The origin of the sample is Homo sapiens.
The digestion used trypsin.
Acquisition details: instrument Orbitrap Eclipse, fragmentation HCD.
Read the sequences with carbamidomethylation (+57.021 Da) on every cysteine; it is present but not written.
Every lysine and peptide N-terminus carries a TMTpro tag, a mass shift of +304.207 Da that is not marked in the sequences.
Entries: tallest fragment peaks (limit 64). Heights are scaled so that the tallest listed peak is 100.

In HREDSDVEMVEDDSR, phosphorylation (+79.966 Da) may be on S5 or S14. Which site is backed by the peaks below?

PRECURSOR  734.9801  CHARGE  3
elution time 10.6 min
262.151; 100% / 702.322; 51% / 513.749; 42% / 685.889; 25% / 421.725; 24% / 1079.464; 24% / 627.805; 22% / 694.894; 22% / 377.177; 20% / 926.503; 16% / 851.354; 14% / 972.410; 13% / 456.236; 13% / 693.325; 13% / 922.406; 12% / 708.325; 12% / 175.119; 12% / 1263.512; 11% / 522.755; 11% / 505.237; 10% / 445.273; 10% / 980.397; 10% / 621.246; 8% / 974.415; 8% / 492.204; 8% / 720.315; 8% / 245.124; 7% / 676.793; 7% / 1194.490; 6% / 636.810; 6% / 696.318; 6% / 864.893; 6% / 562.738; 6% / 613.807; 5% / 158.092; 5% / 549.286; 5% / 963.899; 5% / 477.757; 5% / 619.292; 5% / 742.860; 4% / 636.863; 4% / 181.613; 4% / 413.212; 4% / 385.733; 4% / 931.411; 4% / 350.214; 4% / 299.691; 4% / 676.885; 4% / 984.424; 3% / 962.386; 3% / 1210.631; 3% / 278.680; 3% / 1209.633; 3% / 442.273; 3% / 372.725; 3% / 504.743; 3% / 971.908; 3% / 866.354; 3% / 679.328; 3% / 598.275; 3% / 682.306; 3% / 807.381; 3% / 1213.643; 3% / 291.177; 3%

The modification lies on S5, hence HREDS[Phospho]DVEMVEDDSR. On the basis of y2 at 262.151, y3 at 377.177 and y9 at 1079.464, the site that fits is S5, not S14.

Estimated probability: 0.99
Assigned peaks:
262.151 → y2
702.322 → prec-H3PO4+++
513.749 → b6-H3PO4++
421.725 → b4++
1079.464 → y9
627.805 → b8-H3PO4++
377.177 → y3
851.354 → y7
456.236 → b5-H3PO4++
693.325 → b9-H3PO4++
922.406 → b13-H3PO4++
175.119 → y1
1263.512 → y11-H3PO4
980.397 → y8
621.246 → y5
492.204 → y4
720.315 → y6
245.124 → y2-NH3
676.793 → b8++
1194.490 → y10
864.893 → b12-H3PO4++
562.738 → b6++
158.092 → y1-NH3
742.860 → b10-H3PO4++
413.212 → b4-NH3++
299.691 → b2++
962.386 → y8-H2O
442.273 → b1
807.381 → b11-H3PO4++
291.177 → b2-NH3++